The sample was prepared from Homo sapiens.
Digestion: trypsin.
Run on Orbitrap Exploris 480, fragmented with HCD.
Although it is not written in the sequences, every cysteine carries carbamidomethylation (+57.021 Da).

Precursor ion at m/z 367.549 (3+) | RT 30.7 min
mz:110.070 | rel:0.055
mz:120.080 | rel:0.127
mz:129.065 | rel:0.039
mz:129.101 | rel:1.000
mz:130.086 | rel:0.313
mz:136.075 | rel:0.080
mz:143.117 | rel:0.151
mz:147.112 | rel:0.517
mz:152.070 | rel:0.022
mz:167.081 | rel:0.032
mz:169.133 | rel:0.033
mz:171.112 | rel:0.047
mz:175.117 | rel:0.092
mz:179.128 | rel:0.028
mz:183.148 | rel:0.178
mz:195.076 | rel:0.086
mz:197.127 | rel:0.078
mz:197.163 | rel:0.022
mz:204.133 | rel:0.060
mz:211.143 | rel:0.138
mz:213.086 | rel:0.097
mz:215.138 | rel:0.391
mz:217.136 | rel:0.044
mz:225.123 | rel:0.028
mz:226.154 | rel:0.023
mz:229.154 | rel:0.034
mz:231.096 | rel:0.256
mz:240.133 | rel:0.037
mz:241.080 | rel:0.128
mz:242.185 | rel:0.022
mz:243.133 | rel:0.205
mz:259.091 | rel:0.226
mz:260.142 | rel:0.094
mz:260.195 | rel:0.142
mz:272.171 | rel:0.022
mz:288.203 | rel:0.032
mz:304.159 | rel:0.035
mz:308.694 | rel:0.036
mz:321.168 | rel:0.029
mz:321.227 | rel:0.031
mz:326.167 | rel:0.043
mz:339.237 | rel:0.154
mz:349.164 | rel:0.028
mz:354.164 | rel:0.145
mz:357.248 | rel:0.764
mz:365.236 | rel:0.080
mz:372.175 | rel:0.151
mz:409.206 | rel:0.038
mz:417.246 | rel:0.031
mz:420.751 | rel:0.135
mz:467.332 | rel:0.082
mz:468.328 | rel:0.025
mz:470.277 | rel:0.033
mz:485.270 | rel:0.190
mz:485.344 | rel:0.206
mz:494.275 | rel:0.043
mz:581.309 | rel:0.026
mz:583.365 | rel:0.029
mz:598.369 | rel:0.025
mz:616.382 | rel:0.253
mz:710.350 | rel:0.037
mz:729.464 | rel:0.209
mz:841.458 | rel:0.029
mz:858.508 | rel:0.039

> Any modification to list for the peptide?
No, there is none to report.

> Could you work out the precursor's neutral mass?
1099.625 Da, the result of (m/z minus 1.00728) times 3.

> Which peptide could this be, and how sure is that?
- LEELMKPLK - 99%

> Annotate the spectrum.
129.101 (y1-H2O) | 130.086 (y1-NH3) | 147.112 (y1) | 179.128 (y3²⁺) | 183.148 (internal-PL-CO) | 211.143 (internal-PL) | 215.138 (a2) | 225.123 (b2-H2O) | 226.154 (internal-KP) | 231.096 (internal-EE-CO) | 241.080 (internal-EE-H2O) | 242.185 (y2-H2O) | 243.133 (b2) | 259.091 (internal-EE) | 260.142 (internal-MK) | 260.195 (y2) | 308.694 (y5²⁺) | 339.237 (y3-H2O) | 354.164 (b3-H2O) | 357.248 (y3) | 365.236 (y6²⁺) | 372.175 (b3) | 420.751 (y7-H2O²⁺) | 467.332 (y4-H2O) | 470.277 (internal-LMKP) | 485.270 (y8-H2O²⁺) | 485.344 (y4) | 494.275 (y8²⁺) | 616.382 (y5) | 729.464 (y6) | 858.508 (y7)